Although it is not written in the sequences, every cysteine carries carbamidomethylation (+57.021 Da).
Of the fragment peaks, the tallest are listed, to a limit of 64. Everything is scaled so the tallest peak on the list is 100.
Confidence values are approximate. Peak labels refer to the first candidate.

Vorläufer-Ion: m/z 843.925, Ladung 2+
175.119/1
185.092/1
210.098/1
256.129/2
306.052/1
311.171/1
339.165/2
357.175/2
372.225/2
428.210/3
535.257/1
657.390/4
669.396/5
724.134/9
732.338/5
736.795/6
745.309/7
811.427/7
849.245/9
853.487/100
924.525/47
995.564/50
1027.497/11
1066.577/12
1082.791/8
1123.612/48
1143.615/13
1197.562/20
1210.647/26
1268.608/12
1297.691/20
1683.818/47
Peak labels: 175.119 (y1+ +R) | 669.396 (y7+) | 853.487 (y9+ +PS) | 924.525 (y10+ +A) | 995.564 (y11+ +A) | 1123.612 (y13+ +GA) | 1210.647 (y14+ +S) | 1297.691 (y15+ +S) | 745.309 (b10-H2O+) | 185.092 (internal PS) | 256.129 (internal APS) | 311.171 (internal AAAP)
First choice: AGSSSSSGAAAPSPAAAALR (0.90)
Modifications: none | Molecular formula: C68H115N23O27 | Monoisotopic mass: 1685.8333 Da | Share of listed intensity explained: 64% | From protein: Uncharacterized protein (CHLRE_03g211409v5, A0A2K3DZV7) | Precursor neutral mass: 1685.835 Da

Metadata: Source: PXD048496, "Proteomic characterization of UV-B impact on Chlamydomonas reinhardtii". Source organism: Chlamydomonas reinhardtii. Recorded for this sample: material: cells, membrane-enriched pellet; treatment: UV-B; time: 16 h; medium: High Salt Medium. Proteins were proteolysed with trypsin. The measurements were made on Q Exactive HF.